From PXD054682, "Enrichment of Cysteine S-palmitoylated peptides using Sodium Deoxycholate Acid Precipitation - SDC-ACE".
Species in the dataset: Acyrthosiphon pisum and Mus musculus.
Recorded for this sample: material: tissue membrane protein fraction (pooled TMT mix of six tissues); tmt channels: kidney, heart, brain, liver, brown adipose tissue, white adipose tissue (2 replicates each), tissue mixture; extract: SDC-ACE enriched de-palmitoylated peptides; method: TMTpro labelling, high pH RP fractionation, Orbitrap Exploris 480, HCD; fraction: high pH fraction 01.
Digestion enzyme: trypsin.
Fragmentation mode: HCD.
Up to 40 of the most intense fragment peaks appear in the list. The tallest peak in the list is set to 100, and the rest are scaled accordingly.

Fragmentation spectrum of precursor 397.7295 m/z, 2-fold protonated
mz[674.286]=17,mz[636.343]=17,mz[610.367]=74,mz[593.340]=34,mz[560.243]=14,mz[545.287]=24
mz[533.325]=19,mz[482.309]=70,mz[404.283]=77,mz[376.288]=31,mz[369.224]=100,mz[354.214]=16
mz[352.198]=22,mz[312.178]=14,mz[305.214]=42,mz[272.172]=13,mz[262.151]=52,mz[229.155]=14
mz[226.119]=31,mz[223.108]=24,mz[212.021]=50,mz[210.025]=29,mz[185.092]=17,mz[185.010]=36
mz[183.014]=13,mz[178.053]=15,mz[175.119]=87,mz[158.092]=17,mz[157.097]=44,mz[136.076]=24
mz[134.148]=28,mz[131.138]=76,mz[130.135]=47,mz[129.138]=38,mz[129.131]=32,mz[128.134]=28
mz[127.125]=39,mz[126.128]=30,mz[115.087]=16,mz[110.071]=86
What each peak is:
157.097 → a2
158.092 → y1-17
175.119 → y1
185.092 → b2
272.172 → y2
352.198 → y3-17
354.214 → y6(2+)
369.224 → y3
482.309 → y4
593.340 → y5-17
610.367 → y5
Ranking:
1) SPQLPPR (prob. 0.99)
Modified residues: none; Formula: C35H59N11O10; Calculated monoisotopic mass: 793.4446 Da; Precursor error: -0.2 ppm; Explained intensity: 34%; Bond coverage: 6 of 6; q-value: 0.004; Organism: Mus musculus; Measured neutral mass: 793.444 Da; Residues whose order the peaks leave open: none